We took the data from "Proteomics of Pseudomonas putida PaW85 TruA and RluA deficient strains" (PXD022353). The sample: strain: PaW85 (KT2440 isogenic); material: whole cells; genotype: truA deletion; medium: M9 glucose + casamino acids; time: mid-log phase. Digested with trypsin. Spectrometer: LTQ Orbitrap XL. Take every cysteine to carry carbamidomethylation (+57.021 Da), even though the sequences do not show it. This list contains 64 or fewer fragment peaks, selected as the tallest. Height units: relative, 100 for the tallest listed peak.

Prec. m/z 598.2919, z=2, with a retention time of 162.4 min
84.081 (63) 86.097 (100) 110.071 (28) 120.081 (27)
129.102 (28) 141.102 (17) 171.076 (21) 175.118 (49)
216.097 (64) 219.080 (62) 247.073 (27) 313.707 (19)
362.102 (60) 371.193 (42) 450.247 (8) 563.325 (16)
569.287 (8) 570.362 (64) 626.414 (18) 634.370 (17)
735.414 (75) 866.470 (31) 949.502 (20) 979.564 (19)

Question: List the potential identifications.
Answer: DMDVTALGFAR [99%]

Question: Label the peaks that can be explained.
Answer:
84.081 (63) [?] 86.097 (100) [imm(L/I)] 110.071 (28) [?] 120.081 (27) [imm(F)]
129.102 (28) [?] 141.102 (17) [?] 171.076 (21) [?] 175.118 (49) [y1]
216.097 (64) [?] 219.080 (62) [a2] 247.073 (27) [b2] 313.707 (19) [?]
362.102 (60) [b3] 371.193 (42) [?] 450.247 (8) [y4] 563.325 (16) [y5]
569.287 (8) [?] 570.362 (64) [?] 626.414 (18) [?] 634.370 (17) [y6]
735.414 (75) [y7] 866.470 (31) [?] 949.502 (20) [y9] 979.564 (19) [?]

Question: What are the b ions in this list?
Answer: b2 and b3.